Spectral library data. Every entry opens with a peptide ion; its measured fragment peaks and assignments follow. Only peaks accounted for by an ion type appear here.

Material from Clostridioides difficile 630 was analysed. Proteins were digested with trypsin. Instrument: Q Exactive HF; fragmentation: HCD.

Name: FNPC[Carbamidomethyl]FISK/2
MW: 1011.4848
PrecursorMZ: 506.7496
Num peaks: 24
120.081 100 immonium F
129.103 5 y1-H2O
130.087 3 y1-NH3
147.113 5 y1
216.135 2 y2-H2O
230.096 4 internal PC[Carbamidomethyl]-CO
234.123 5 a2
234.146 9 y2
245.092 19 b2-NH3
258.091 19 internal PC[Carbamidomethyl]
262.119 13 b2
280.111 1 internal C[Carbamidomethyl]F-CO
308.106 3 internal C[Carbamidomethyl]F
347.229 4 y3
376.194 16 y6(2+)
405.159 29 internal PC[Carbamidomethyl]F
421.193 1 internal C[Carbamidomethyl]FI
494.299 8 y4
518.245 10 internal PC[Carbamidomethyl]FI
605.277 4 internal PC[Carbamidomethyl]FIS
654.330 9 y5
733.371 2 y6-H2O
751.381 45 y6
865.426 2 y7
ID confidence: 0.99

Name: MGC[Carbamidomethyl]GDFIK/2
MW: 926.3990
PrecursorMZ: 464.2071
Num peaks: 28
104.053 95 immonium M
120.081 24 immonium F
129.103 23 y1-H2O
130.087 27 y1-NH3
133.043 23 immonium C(cam)
147.113 36 y1
161.075 14 a2
189.070 17 b2
190.064 2 internal GC[Carbamidomethyl]-CO
218.060 10 internal GC[Carbamidomethyl]
233.165 6 internal FI-CO
260.197 16 y2
261.161 2 internal FI
263.103 2 internal DF
320.126 15 internal GDF
321.106 1 a3
333.087 24 internal C[Carbamidomethyl]GD
349.100 5 b3
370.176 4 y6(2+)
390.109 12 internal GC[Carbamidomethyl]GD
407.266 17 y3
433.206 4 internal GDFI
480.155 10 internal C[Carbamidomethyl]GDF
521.148 1 b5
522.294 7 y4
579.315 29 y5
739.346 29 y6
796.367 100 y7
ID confidence: 0.99

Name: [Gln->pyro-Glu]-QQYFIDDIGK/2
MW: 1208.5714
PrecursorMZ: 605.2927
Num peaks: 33
120.081 27 immonium F
129.103 10 y1-H2O
130.086 5 y1-NH3
136.076 100 immonium Y
147.113 7 y1
186.124 6 y2-H2O
187.108 2 y2-NH3
201.123 4 internal ID-CO
204.135 33 y2
212.103 9 a2
222.087 3 b2-H2O
223.071 2 b2-NH3
229.118 2 internal ID
233.165 5 internal FI-CO
240.098 34 b2
261.160 4 internal FI
283.144 19 internal YF-CO
311.140 6 internal YF
317.219 21 y3
344.145 17 internal IDD
375.166 15 a3
386.137 3 b3-NH3
401.166 1 internal DDIG
403.162 41 b3
432.247 13 y4
491.214 10 internal FIDD
522.235 2 a4
529.265 1 y5-H2O
547.274 34 y5
550.233 4 b4
660.357 40 y6
807.425 21 y7
970.486 7 y8
ID confidence: 0.99

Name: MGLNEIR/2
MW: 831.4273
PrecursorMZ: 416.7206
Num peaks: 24
104.053 38 immonium M
143.118 5 internal GL-CO
157.109 1 y1-H2O
158.092 4 y1-NH3
161.074 6 a2
171.113 2 internal GL
175.119 21 y1
189.069 18 b2
215.139 2 internal EI-CO
228.134 2 internal LN
243.133 4 internal EI
244.093 5 internal NE
270.193 1 y2-H2O
271.175 4 y2-NH3
285.156 1 internal GLN
288.203 29 y2
302.153 3 b3
357.175 3 internal LNE
400.223 1 y3-NH3
414.196 3 internal GLNE
531.289 37 y4
644.374 21 y5
684.371 6 y6-NH3
701.394 100 y6
ID confidence: 0.98

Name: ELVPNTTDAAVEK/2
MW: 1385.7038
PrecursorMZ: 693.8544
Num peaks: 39
129.103 9 y1-H2O
130.087 6 y1-NH3
147.113 13 y1
184.109 5 internal PN-CO
188.104 4 internal NT-CO
197.129 13 internal VP
198.087 1 internal NT-H2O
212.103 21 internal PN
215.139 79 a2
216.098 12 internal NT
225.124 19 b2-H2O
243.134 94 b2
258.146 7 y2-H2O
276.155 7 y2
295.140 2 internal PNT-H2O
313.151 11 internal PNT
317.147 2 internal NTT
324.193 2 b3-H2O
342.203 5 b3
375.224 5 y3
414.196 2 internal PNTT
446.261 8 y4
514.257 16 y10-H2O(2+)
514.753 16 y10-NH3(2+)
517.300 16 y5
523.262 45 y10(2+)
529.226 11 internal PNTTD
572.796 4 y11(2+)
632.327 10 y6
733.377 15 y7
816.406 2 y8-H2O
834.421 22 y8
930.454 1 y9-H2O
931.441 5 y9-NH3
948.460 24 y9
1027.510 4 y10-H2O
1028.498 5 y10-NH3
1045.518 100 y10
1144.589 5 y11
ID confidence: 0.90

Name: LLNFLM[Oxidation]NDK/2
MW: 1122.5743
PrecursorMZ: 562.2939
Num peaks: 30
120.081 15 immonium F
129.103 23 y1-H2O
130.086 8 y1-NH3
147.113 14 y1
199.181 100 a2
227.176 28 b2
262.118 6 y4(2+)
262.142 5 y2
341.217 8 b3
358.174 2 y3-H2O
359.157 5 y3-NH3
375.205 15 internal LNF
376.182 17 y3
377.114 4 internal M[Oxidation]ND
459.219 18 y4-CH4SO
488.289 2 b4
505.212 2 y4-H2O
506.198 2 y4-NH3
522.239 4 internal NFLM[Oxidation]
523.218 26 y4
572.304 14 y5-CH4SO
636.302 33 y5
719.373 15 y6-CH4SO
783.373 19 y6
833.416 48 y7-CH4SO
880.392 8 y7-NH3
897.414 41 y7
946.498 9 y8-CH4SO
993.469 2 y8-NH3
1010.495 7 y8
ID confidence: 0.99